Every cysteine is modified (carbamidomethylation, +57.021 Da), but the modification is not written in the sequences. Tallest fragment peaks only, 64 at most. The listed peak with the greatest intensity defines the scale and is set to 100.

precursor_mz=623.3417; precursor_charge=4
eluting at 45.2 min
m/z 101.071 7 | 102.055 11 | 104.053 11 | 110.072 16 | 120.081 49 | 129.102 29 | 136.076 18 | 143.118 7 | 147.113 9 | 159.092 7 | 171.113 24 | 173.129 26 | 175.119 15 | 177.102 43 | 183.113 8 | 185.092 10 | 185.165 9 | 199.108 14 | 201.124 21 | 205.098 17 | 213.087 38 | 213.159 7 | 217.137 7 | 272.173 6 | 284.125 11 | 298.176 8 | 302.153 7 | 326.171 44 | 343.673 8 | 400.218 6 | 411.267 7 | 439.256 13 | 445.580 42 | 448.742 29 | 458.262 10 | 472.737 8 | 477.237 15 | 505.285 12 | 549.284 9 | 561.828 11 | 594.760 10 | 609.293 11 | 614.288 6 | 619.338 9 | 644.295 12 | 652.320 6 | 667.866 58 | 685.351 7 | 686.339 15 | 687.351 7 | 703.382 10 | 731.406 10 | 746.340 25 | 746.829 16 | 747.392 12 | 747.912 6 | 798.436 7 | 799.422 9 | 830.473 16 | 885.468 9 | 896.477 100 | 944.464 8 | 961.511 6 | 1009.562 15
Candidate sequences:
- TPSSKPSISLSAPDILPLHCTIR | 99%
PTMs: only the fixed ones
Formula: C109H184N30O34S
Calculated mass: 2489.3312 Da
Backbone bonds with an ion: 14 of 22
Protein: Ras-associating and dilute domain-containing protein (RADIL, Q96JH8)
Residues: 279-301
Observed mass: 2489.338 Da
Annotation:
110.072,immonium H
171.113,a2
173.129,SI-CO internal
175.119,y1
183.113,SI-H2O internal
185.092,PS internal
199.108,b2
201.124,SI internal
213.087,PD internal
284.125,APD internal
298.176,PSI internal
326.171,PDI internal
343.673,y5++
400.218,y6++
439.256,PDIL internal
445.580,y11+++
448.742,y7++
505.285,y8++
549.284,y4
561.828,y9++
619.338,y10++
667.866,y11++
685.351,b7
686.339,y5
703.382,y12++
798.436,b8
799.422,y6
885.468,b9
896.477,y7
1009.562,y8

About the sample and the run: Sample source (organism): Homo sapiens. Recorded for this sample: strain: HEK293T; medium: DMEM with 10% fetal calf serum and 2 mM glutamine; method: Q Exactive, HCD, label-free. Digestion enzyme: trypsin. The peptide ions were fragmented by HCD.